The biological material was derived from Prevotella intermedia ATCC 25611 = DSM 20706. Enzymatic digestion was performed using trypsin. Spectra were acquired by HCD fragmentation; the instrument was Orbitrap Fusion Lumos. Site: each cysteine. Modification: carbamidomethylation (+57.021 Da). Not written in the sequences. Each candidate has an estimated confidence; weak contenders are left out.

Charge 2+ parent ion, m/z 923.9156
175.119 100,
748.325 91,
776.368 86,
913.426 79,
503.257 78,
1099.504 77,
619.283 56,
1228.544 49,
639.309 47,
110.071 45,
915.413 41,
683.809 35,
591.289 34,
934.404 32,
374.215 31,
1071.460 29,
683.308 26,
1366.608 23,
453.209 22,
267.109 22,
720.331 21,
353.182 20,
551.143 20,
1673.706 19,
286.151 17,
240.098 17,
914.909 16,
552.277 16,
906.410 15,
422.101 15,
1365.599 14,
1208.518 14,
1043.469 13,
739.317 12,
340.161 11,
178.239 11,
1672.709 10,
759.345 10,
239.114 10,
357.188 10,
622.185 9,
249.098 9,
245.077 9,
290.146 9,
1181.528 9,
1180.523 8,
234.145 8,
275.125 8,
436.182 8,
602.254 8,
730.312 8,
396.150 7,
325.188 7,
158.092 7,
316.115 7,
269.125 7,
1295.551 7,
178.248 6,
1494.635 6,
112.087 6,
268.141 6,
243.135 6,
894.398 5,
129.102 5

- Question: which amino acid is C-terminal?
  Arginine [R].

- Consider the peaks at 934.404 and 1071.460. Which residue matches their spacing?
  The step is 137.056; histidine (H) has residue mass 137.059 and matches it.

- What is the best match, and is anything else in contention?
  (pyro)-QQLEHEWHHSVYDR, probability 99%

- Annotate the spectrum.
  110.071 -> H immonium | 112.087 -> R-NH3 immonium | 158.092 -> y1-NH3 | 175.119 -> y1 | 239.114 -> int(EH-CO) | 240.098 -> b2 | 243.135 -> int(LE) | 249.098 -> int(EH-H2O) | 267.109 -> int(EH) | 275.125 -> int(HH) | 290.146 -> y2 | 325.188 -> a3 | 353.182 -> b3 | 396.150 -> int(EHE) | 436.182 -> y3-NH3 | 453.209 -> y3 | 552.277 -> y4 | 591.289 -> a5 | 602.254 -> b5-NH3 | 619.283 -> b5 | 639.309 -> y5 | 683.308 -> y10(2+) | 683.809 -> y10(2+) 13C | 720.331 -> a6 | 730.312 -> b6-H2O | 739.317 -> y11-NH3(2+) | 748.325 -> b6 | 759.345 -> y6-NH3 | 776.368 -> y6 | 906.410 -> a7 | 913.426 -> y7 | 914.909 -> prec-H2O(2+) | 934.404 -> b7 | 1043.469 -> a8 | 1071.460 -> b8 | 1099.504 -> y8 | 1180.523 -> a9 | 1181.528 -> a9 13C | 1208.518 -> b9 | 1228.544 -> y9 | 1295.551 -> b10 | 1365.599 -> y10 | 1366.608 -> y10 13C | 1672.709 -> b13 | 1673.706 -> b13 13C

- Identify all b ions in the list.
  b2, b3, b5, b6, b7, b8, b9, b10 and b13.

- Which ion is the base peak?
  The signal at m/z 175.119 is annotated y1: the last residue (R), charge 1+.

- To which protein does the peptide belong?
  RNA pseudouridylate synthase BT0642 (PI172_1058, A0AAD1BJD2), residues 161 to 174; it is shared, with other genes numbering 7.